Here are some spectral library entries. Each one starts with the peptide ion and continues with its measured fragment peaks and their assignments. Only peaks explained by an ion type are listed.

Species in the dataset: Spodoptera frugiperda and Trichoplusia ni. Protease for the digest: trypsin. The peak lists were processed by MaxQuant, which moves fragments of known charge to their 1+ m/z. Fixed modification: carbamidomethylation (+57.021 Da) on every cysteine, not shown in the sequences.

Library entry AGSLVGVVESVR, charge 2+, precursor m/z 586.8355
175.119	19	y1+
198.087	12	b3-H2O+
216.098	24	b3+
301.187	17	a4+
311.171	16	b4-H2O+
329.182	10	b4+
361.219	12	y3+
589.331	20	y5+
688.405	10	y6+
745.420	100	y7+
844.489	43	y8+
Estimated probability: 0.99